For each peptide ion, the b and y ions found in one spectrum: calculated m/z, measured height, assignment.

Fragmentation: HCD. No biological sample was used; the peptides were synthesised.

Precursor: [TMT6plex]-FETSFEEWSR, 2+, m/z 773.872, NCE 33
175.119	96	y(1)
262.151	16	y(2)
377.239	52	b(1)
448.230	92	y(3)
506.281	66	b(2)
577.273	61	y(4)
607.329	26	b(3)
694.361	37	b(4)
706.315	9	y(5)
841.429	38	b(5)
853.384	11	y(6)
940.416	21	y(7)
970.472	70	b(6)
1041.464	46	y(8)
1099.515	100	b(7)
1170.506	37	y(9)
1285.594	15	b(8)
1372.626	17	b(9)

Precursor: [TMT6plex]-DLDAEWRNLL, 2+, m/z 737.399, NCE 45
132.102	3	y(1)
245.186	3	y(2)
345.197	69	b(1)
458.281	18	b(2)
515.330	6	y(4)
558.288	10	b(7) 2+
573.308	100	b(3)
615.309	5	b(8) 2+
644.345	45	b(4)
701.409	34	y(5)
773.388	67	b(5)
901.489	31	y(7)
959.467	8	b(6)
1016.516	8	y(8)
1129.600	10	y(9)

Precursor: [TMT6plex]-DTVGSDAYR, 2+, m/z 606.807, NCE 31
175.119	45	y(1)
345.197	29	b(1)
409.219	100	y(3)
446.245	10	b(2)
524.246	2	y(4)
545.313	14	b(3)
602.335	6	b(4)
668.300	11	y(6)
689.367	5	b(5)
767.368	7	y(7)
804.394	82	b(6)
868.416	21	y(8)
875.431	33	b(7)
1038.494	14	b(8)

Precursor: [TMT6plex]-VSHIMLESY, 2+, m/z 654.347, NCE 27
182.081	9	y(1)
269.113	14	y(2)
329.239	1	b(1)
333.710	46	b(4) 2+
398.156	5	y(3)
399.231	78	b(5) 2+
416.271	2	b(2)
455.773	52	b(6) 2+
511.240	3	y(4)
520.294	100	b(7) 2+
553.330	35	b(3)
563.810	41	b(8) 2+
642.280	3	y(5)
666.414	34	b(4)
797.454	29	b(5)
910.538	12	b(6)
1039.581	8	b(7)

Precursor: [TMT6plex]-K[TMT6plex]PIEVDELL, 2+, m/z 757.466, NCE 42
132.102	3	y(1)
245.186	4	y(2)
463.807	43	b(4) 2+
513.342	8	b(5) 2+
570.855	100	b(6) 2+
587.428	30	b(1)
635.376	21	b(7) 2+
684.481	1	b(2)
691.918	1	b(8) 2+
797.565	2	b(3)
926.608	6	b(4)
1025.676	1	b(5)
1140.703	5	b(6)
1269.745	2	b(7)

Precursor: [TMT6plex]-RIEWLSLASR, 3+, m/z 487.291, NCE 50
175.119	100	y(1)
193.639	63	b(1) 2+
262.151	17	y(2)
314.703	93	b(3) 2+
333.188	35	y(3)
386.271	28	b(1)
407.742	25	b(4) 2+
446.272	24	y(4)
464.284	14	b(5) 2+
507.800	9	b(6) 2+
533.304	59	y(5)
628.398	33	b(3)
646.388	19	y(6)
814.477	15	b(4)
832.468	8	y(7)
927.561	5	b(5)
961.510	3	y(8)
1014.593	4	b(6)
1074.594	2	y(9)

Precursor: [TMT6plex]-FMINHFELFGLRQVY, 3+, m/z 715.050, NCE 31
182.081	6	y(1)
377.239	3	b(1)
436.736	78	b(5) 2+
508.279	8	b(2)
510.270	28	b(6) 2+
565.309	6	y(4)
574.792	83	b(7) 2+
621.363	12	b(3)
631.334	29	b(8) 2+
678.393	4	y(5)
704.868	10	b(9) 2+
733.379	4	b(10) 2+
735.406	100	b(4)
789.921	1	b(11) 2+
867.971	4	b(12) 2+
872.465	12	b(5)
882.483	36	y(7)
932.000	6	b(13) 2+
981.535	3	b(14) 2+
995.567	27	y(8)
1124.610	35	y(9)
1271.678	15	y(10)

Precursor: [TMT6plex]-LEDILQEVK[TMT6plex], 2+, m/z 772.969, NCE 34
343.254	34	b(1)
376.276	70	y(1)
472.297	31	b(2)
475.344	43	y(2)
587.324	100	b(3)
604.387	24	y(3)
700.408	32	b(4)
732.445	26	y(4)
813.492	25	b(5)
845.529	24	y(5)
941.551	12	b(6)
958.613	28	y(6)
1070.593	17	b(7)
1073.640	8	y(7)
1169.661	10	b(8)
1202.683	9	y(8)

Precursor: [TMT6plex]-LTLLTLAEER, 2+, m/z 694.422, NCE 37
175.119	81	y(1)
304.162	100	y(2)
343.254	51	b(1)
433.204	4	y(3)
444.302	35	b(2)
504.241	8	y(4)
557.386	42	b(3)
617.325	9	y(5)
670.470	45	b(4)
718.373	22	y(6)
771.518	55	b(5)
831.457	23	y(7)
884.602	23	b(6)
944.541	21	y(8)
955.639	27	b(7)
1045.589	59	y(9)
1084.682	25	b(8)
1213.724	12	b(9)